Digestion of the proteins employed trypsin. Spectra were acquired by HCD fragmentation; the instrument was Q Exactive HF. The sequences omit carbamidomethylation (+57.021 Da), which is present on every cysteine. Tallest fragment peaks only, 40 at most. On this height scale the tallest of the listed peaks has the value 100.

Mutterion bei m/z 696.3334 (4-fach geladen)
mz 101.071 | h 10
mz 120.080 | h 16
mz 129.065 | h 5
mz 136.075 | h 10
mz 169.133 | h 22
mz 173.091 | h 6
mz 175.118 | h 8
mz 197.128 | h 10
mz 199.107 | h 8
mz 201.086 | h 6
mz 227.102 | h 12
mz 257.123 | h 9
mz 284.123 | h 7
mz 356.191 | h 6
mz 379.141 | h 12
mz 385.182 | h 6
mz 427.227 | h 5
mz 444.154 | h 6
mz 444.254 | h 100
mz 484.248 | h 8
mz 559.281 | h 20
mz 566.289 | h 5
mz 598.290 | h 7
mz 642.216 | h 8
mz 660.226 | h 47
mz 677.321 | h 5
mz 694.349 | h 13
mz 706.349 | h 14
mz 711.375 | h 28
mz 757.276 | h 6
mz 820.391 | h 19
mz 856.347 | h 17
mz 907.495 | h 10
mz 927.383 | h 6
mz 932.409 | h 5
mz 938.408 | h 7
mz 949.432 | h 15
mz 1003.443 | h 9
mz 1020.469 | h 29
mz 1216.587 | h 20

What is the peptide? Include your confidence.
{"GAQQVNLPVPEGCTDPVAENFDPTAR": "confident, 99%"}

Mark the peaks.
101.071 = a(2); 120.080 = imm F; 129.065 = b(2); 169.133 = int(PV-CO); 173.091 = int(TA); 175.118 = y(1); 197.128 = int(PV); 199.107 = int(PT); 201.086 = int(AE); 227.102 = int(PE); 257.123 = b(3); 284.123 = int(PEG); 356.191 = int(QQV); 385.182 = b(4); 427.227 = y(4)-NH3; 444.154 = int(PEGC); 444.254 = y(4); 484.248 = b(5); 559.281 = y(5); 598.290 = b(6); 660.226 = int(PEGCTD); 694.349 = b(7)-NH3; 706.349 = y(6); 711.375 = b(7); 820.391 = y(7); 907.495 = b(9); 932.409 = y(8)-NH3; 938.408 = y(17)++; 949.432 = y(8); 1003.443 = y(9)-NH3; 1020.469 = y(9); 1216.587 = y(11)

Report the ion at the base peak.
That's y(4) at m/z 444.254, in other words the last 4 residues (PTAR), charge 1+.

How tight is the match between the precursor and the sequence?
Error in ppm: +0.6 (calculated m/z 696.3330).

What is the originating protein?
Ribulose bisphosphate carboxylase/oxygenase activase, chloroplastic (RCA, P10896, Arabidopsis thaliana), residues 439 to 464.

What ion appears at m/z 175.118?
What appears at m/z 175.118 is y(1), namely the last residue (R), charge 1+.